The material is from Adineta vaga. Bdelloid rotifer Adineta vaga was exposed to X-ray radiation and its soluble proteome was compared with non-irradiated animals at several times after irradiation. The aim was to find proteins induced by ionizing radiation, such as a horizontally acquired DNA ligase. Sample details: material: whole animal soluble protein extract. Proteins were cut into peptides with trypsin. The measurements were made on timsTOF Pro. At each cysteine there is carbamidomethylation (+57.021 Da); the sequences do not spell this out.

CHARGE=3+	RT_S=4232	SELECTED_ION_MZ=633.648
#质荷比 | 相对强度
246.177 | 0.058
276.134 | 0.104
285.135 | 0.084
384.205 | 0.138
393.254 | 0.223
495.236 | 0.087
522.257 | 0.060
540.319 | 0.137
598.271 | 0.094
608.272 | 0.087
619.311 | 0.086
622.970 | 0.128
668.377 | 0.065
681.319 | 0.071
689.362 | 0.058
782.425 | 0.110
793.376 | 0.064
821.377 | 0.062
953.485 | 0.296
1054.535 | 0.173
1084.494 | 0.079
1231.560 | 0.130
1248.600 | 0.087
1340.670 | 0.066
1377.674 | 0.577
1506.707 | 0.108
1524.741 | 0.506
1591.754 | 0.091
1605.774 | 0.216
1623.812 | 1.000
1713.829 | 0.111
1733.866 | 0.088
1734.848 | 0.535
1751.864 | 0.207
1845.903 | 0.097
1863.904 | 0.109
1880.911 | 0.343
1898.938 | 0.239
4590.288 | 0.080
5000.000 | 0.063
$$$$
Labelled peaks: 393.25 -> y3 +FVK; 540.32 -> y4 +F; 668.38 -> y5 +Q; 782.43 -> y6 +N; 953.49 -> y8 +GN; 1054.54 -> y9 +T; 1377.67 -> y11 +HW; 1524.74 -> y12 +F; 1623.81 -> y13 +V; 1751.86 -> y14 +Q; 276.13 -> b2 +FQ; 1231.56 -> b10; 1506.71 -> b12 +QF; 1733.87 -> y14-H2O; 1898.94 -> precursor; 285.14 -> int(FH); 384.21 -> int(VFH)
Rank 1: FQVFHWTGNNQFFVK
Est. probability: 0.99
Calculated monoisotopic mass: 1897.9264 Da
Intensity explained: 60%
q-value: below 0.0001
Measured neutral mass: 1897.922 Da